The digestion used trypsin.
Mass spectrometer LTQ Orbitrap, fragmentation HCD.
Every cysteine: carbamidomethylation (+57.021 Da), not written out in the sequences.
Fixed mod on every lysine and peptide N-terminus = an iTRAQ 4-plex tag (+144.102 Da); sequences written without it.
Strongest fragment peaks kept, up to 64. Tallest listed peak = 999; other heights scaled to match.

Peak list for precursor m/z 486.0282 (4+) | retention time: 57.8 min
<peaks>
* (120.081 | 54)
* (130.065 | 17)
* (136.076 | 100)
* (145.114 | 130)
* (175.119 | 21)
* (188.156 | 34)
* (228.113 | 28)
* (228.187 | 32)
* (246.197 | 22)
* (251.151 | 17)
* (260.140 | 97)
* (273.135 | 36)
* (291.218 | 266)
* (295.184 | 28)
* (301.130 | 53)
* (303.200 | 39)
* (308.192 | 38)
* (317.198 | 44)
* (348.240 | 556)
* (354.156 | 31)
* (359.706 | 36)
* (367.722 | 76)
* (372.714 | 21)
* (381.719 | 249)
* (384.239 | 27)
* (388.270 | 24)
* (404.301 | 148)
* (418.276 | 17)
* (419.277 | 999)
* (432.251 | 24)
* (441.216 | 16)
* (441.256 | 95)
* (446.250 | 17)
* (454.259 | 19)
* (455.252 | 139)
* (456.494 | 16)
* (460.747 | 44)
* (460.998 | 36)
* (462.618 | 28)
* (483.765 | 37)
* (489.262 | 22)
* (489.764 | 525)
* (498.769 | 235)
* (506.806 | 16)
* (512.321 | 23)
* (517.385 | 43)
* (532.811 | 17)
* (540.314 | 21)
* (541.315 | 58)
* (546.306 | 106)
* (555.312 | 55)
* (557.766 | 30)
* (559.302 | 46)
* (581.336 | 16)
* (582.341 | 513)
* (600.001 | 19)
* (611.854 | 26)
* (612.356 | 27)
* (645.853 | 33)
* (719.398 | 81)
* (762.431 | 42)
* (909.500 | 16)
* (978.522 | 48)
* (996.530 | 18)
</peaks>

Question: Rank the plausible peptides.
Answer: DKTEFSIIHYAGK
Posterior probability: 0.99

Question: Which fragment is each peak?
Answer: y(1) 291.22, y(2) 348.24, y(3) 419.28, y(4) 582.34, y(5) 719.40, b(1) 260.14, b(3) 2+ 317.20, b(4) 762.43, b(4) 2+ 381.72, b(5) 909.50, b(5) 2+ 455.25, b(6) 996.53, b(6) 2+ 498.77, b(7) 2+ 555.31, b(8) 2+ 611.85, y(9)-H2O 2+ 581.34, y(10)-H2O 2+ 645.85, b(3)-H2O 2+ 308.19, b(4)-H2O 2+ 372.71, b(5)-H2O 2+ 446.25, b(6)-H2O 978.52, b(6)-H2O 2+ 489.76, b(7)-H2O 2+ 546.31, IH internal 251.15, HY-CO internal 273.14, HY internal 301.13, imm F 120.08, imm Y 136.08, b(8) 2+ M+1 612.36

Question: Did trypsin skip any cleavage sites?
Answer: It contains 1, located after K2.

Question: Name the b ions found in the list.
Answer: b1, b3, b4, b5, b6, b7 and b8.